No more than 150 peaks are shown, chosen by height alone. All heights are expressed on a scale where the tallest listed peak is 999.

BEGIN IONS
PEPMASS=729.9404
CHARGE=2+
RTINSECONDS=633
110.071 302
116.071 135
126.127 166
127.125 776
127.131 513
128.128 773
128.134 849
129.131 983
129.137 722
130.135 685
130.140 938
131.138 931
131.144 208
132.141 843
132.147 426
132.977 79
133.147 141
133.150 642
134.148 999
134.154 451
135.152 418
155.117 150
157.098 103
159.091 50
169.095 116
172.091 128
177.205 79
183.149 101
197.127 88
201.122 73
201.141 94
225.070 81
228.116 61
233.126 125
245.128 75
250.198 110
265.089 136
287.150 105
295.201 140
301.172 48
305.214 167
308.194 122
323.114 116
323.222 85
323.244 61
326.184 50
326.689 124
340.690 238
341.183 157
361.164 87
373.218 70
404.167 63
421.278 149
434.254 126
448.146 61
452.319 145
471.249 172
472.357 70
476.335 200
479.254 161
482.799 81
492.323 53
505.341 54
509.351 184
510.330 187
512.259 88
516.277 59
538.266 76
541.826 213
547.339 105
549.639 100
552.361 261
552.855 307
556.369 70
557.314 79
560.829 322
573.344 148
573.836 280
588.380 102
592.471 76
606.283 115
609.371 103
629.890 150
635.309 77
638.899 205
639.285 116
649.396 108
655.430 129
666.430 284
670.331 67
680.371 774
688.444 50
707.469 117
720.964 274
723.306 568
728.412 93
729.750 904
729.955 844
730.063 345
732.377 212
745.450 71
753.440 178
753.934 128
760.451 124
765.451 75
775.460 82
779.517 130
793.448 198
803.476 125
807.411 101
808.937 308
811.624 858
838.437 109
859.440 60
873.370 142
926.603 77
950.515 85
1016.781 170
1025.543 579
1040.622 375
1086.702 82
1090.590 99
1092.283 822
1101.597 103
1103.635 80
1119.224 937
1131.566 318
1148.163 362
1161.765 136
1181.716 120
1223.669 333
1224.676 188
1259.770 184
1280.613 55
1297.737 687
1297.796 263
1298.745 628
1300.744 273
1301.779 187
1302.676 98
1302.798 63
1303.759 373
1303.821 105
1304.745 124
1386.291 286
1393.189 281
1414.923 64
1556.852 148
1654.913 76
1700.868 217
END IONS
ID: (tmtpro)-NNFLPPIIAR (0.90)
Monoisotopic mass: 1457.8679 Da; Bond coverage: 3 of 9; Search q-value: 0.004; Protein match: Discoidin, CUB and LCCL domain-containing protein 2 (DCBLD2, Q96PD2); Residues: 418-427; Species: Homo sapiens; Neutral mass: 1457.866 Da; Residues the ladder does not order: N2-F3, P5-R10
Fragment matches:
126.13	tag reporter
127.13	tag reporter
127.13	tag reporter
128.13	tag reporter
128.13	tag reporter
129.13	tag reporter
129.14	tag reporter
130.14	tag reporter
130.14	tag reporter
131.14	tag reporter
131.14	tag reporter
132.14	tag reporter
132.15	tag reporter
133.15	tag reporter
133.15	tag reporter
134.15	tag reporter
134.15	tag reporter
135.15	tag reporter
305.21	whole tag
516.28	b2-17
552.36	y5-17
649.40	y6-17
666.43	y6
680.37	b3
779.52	y7
793.45	b4
1040.62	y9

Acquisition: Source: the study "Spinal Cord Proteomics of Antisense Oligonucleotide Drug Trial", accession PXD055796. Sample organism: Homo sapiens. Urea lysis, LysC/trypsin digestion, HLB desalting, TMT labelling with a pooled internal standard per batch, high-pH reversed-phase offline fractionation, nano C18 180-min gradient, data-dependent HCD MS/MS on Orbitrap Astral. Experimental condition: run type: fraction series; material: spinal cord tissue; extract: high-pH reversed-phase peptide fraction; fraction: 25. For digestion, trypsin was used. How were the spectra acquired? On Orbitrap Astral, using HCD.